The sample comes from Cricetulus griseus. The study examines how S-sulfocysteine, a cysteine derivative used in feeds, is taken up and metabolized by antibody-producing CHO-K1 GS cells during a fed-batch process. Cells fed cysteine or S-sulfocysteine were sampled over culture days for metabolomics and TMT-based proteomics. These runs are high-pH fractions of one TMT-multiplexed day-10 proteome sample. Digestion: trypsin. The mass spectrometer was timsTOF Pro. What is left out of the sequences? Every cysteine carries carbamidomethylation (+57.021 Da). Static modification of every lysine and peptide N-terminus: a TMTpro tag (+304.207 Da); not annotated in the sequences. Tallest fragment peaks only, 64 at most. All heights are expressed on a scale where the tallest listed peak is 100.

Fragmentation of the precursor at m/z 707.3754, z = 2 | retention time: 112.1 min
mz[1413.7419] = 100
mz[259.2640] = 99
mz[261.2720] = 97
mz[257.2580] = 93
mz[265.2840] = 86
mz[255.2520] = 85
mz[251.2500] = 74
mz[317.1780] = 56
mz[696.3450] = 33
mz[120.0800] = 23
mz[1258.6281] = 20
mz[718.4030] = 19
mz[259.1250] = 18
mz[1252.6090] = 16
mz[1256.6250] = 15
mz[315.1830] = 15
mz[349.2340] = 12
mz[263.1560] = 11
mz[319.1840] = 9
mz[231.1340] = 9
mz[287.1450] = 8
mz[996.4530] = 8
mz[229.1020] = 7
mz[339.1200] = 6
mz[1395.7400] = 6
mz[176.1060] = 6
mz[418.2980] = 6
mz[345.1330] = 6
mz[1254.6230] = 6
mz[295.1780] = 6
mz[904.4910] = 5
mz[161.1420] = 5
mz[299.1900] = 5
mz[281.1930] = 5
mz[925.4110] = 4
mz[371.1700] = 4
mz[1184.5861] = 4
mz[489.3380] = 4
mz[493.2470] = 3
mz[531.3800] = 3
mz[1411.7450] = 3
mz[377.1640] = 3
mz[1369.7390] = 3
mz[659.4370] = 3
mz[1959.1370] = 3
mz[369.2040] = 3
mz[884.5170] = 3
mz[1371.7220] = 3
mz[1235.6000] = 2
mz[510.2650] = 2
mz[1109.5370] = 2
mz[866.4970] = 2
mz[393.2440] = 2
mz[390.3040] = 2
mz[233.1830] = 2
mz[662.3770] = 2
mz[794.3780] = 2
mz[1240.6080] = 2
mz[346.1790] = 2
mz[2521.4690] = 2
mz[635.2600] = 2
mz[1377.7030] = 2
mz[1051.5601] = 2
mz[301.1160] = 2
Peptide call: LAGGDWFTSR, 0.90
PTMs: only the fixed ones
Molecular formula: C58[13C]7H97N15[15N]2O18
Calculated monoisotopic mass: 1412.7373 Da
Bond coverage: 5 of 9
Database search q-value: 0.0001
Precursor neutral mass: 1412.736 Da
Residues whose order the peaks leave open: G3-D5, T8-R10
Ion assignments: 1413.7419 [prec], 696.3450 [y5], 120.0800 [immonium F], 718.4030 [b5], 996.4530 [y9], 418.2980 [b1], 904.4910 [b6], 925.4110 [y8], 489.3380 [b2], 493.2470 [y4-NH3], 510.2650 [y4], 390.3040 [a1], 346.1790 [y3-NH3], 1051.5601 [b7]